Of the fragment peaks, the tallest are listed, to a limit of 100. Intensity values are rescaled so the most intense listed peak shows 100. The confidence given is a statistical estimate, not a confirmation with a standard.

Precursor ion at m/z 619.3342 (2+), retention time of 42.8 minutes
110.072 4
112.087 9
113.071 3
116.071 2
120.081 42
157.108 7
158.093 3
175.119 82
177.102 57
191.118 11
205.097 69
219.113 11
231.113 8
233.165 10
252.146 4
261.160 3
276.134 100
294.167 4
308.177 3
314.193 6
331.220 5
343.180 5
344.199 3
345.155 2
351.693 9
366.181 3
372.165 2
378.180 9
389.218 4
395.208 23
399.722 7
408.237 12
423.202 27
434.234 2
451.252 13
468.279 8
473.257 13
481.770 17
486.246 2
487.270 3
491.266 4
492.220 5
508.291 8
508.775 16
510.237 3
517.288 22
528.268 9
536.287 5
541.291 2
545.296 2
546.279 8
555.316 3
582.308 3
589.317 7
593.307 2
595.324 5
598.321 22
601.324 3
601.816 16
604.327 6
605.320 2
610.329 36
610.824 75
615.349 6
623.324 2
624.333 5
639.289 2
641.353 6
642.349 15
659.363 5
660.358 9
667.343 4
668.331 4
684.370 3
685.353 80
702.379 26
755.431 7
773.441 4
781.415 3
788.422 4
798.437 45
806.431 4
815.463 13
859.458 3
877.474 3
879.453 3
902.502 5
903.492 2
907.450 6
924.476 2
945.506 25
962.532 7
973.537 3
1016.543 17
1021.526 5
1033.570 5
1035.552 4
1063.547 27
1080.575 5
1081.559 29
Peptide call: GFAFISFHRR
Reliability: 99%
Modifications: none; Elemental formula: C59H84N18O12; Precursor error: +1.8 ppm; Protein match: Eukaryotic translation initiation factor 3 subunit G (EIF3G, O75821); Position in protein: 281-290; Observed mass: 1236.654 Da; Order taken from the database: G1-F2
Labelled peaks: 110.07 immonium H, 112.09 immonium R-NH3, 120.08 immonium F, 157.11 y1-H2O, 158.09 y1-NH3, 175.12 y1, 177.10 a2, 191.12 internal FA-CO, 205.10 b2, 219.11 internal FA, 233.17 internal FI-CO, 261.16 internal FI, 276.13 b3, 294.17 internal HR, 314.19 y2-NH3, 331.22 y2, 343.18 y5-NH3^2, 351.69 y5^2, 366.18 internal FAF, 372.17 internal SFH, 395.21 a4, 399.72 y6-NH3^2, 408.24 y6^2, 423.20 b4, 451.25 y3-NH3, 468.28 y3, 473.26 y7-NH3^2, 481.77 y7^2, 508.29 a5, 508.78 y8-NH3^2, 517.29 y8^2, 528.27 internal SFHR, 536.29 b5, 582.31 y9-NH3^2, 595.32 a6, 598.32 y4-NH3, 610.33 parent-H2O^2, 610.82 parent-NH3^2, 615.35 y4, 623.32 b6, 684.37 y5-H2O, 685.35 y5-NH3, 702.38 y5, 798.44 y6-NH3, 815.46 y6, 879.45 a8, 907.45 b8, 945.51 y7-NH3, 962.53 y7, 1016.54 y8-NH3, 1033.57 y8, 1035.55 a9, 1063.55 b9

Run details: The sample comes from Homo sapiens. enzyme=trypsin. For these spectra the fragmentation method was HCD.